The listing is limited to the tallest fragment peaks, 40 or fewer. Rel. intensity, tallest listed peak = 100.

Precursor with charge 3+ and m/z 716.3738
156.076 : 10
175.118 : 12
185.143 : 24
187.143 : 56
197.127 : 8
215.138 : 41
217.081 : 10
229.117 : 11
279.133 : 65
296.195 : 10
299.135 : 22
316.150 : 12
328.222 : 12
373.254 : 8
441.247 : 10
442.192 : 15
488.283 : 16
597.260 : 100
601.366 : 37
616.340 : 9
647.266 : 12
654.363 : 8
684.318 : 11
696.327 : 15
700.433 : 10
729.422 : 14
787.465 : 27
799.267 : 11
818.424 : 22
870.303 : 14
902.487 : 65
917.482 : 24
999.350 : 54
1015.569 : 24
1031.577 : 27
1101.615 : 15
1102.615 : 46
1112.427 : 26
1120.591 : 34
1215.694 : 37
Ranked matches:
#1 LTGSVLSSFLDFALVPGSEAH [40%]
#2 LTGSVISSFLDFALVPGSEAH [40%]
Mass alone cannot separate the I and L versions.
Measured neutral mass: 2146.100 Da
Peak labels (top candidate):
mz,ion
156.076,y1
187.143,a2
197.127,b2-H2O
215.138,b2
299.135,y6^2
442.192,PGSEA internal
597.260,y6
696.327,y7
1120.591,b11

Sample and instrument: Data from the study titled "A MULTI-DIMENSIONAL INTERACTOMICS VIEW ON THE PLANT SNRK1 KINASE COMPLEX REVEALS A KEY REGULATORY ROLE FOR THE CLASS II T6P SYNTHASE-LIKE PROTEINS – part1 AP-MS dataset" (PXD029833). In terms of species, the sample is from Arabidopsis thaliana. Digestion: trypsin.